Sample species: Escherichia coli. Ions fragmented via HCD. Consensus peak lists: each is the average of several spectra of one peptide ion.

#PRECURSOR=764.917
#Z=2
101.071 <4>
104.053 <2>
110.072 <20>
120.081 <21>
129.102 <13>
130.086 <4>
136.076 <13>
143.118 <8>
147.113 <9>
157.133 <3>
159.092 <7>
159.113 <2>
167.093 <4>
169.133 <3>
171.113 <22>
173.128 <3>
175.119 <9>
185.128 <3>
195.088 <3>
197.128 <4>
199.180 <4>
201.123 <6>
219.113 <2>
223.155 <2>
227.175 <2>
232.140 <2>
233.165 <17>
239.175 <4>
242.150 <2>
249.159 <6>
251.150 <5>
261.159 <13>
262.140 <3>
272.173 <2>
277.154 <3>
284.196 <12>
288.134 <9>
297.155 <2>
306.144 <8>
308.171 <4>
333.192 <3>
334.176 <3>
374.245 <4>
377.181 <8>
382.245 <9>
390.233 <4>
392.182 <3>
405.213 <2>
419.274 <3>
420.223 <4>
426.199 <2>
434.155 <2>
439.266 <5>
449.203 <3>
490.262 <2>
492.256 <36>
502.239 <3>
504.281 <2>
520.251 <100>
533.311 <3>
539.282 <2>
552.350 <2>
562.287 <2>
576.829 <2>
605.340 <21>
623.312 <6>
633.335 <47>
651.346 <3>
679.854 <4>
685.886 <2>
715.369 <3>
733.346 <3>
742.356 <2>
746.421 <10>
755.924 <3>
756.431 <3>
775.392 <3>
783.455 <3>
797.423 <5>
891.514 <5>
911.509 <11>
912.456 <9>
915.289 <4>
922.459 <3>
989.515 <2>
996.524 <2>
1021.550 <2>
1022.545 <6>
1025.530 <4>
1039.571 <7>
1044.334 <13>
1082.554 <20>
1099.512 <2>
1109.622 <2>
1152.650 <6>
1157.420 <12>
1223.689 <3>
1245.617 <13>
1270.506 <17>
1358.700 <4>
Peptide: ASFALQGAHLLSWK, very strong, 99%
Formula: C72H109N19O18
Calculated mass: 1527.8198 Da
Share of listed intensity explained: 22%
Cleavages seen: 10 of 13
Organism: Escherichia coli
Assigned peaks: 101.071 -> imm(Q) | 110.072 -> imm(H) | 120.081 -> imm(F) | 129.102 -> y1-H2O+ | 130.086 -> y1-NH3+ | 147.113 -> y1+ | 159.092 -> imm(W) | 288.134 -> b3-H2O+ | 306.144 -> b3+ | 333.192 -> y2+ | 377.181 -> b4+ | 420.223 -> y3+ | 490.262 -> b5+ | 533.311 -> y4+ | 576.829 -> y10++ | 685.886 -> y12++ | 783.455 -> y6+ | 911.509 -> y8+ | 996.524 -> b10+ | 1021.550 -> y9-H2O+ | 1022.545 -> y9-NH3+ | 1039.571 -> y9+ | 1109.622 -> b11+ | 1152.650 -> y10+ | 1223.689 -> y11+